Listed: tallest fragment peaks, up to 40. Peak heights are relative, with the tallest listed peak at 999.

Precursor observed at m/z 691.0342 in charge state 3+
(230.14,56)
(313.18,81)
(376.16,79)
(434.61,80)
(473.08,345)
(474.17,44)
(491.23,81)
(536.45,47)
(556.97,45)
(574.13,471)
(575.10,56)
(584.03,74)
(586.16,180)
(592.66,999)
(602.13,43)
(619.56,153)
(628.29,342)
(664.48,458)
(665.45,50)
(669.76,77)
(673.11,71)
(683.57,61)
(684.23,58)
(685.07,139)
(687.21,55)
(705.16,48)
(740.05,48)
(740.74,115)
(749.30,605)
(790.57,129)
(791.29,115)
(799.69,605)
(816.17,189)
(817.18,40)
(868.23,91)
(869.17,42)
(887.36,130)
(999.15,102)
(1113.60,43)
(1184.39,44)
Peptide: unidentified
Neutral mass: 2070.081 Da

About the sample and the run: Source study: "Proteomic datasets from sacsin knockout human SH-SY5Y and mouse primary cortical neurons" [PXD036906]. Sample source (organism): Mus musculus. Cleaved with trypsin. For these spectra the fragmentation method was CID. Fragment masses are of low resolution, good to about 0.5 m/z.